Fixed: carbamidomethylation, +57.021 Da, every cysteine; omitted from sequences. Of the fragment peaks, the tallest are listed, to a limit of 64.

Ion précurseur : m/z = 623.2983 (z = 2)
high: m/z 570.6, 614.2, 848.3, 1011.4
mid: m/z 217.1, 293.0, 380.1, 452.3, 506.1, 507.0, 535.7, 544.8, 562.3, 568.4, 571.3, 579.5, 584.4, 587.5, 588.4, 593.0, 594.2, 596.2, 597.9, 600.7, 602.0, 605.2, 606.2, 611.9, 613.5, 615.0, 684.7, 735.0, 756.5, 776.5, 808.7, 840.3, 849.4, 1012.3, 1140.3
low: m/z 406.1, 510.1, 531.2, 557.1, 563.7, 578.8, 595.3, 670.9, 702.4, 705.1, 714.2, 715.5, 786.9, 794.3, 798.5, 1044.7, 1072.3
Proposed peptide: SNLHPWIYES
Chance of being right: 0.99
Chemical formula: C58H80N14O17; Explained intensity: 38%; Cleavages seen: 4 of 9; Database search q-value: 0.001
Peaks accounted for:
217.1  y(2)-H2O
452.3  b(4)
531.2  b(5)-H2O
570.6  b(9)^2 or y(9)-H2O^2
614.2  precursor-H2O^2
794.3  y(6)
848.3  b(7)
849.4  b(7) iso1
1011.4  b(8)
1012.3  b(8) iso1
1140.3  b(9)

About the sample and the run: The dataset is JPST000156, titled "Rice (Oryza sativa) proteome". Organism: Oryza sativa. Sample conditions: material: undifferentiated cultured cells; extract: tryptic digest. Proteins were subjected to digestion with trypsin. Instrument | LTQ Orbitrap. Expect fragment mass errors of up to 0.5 m/z.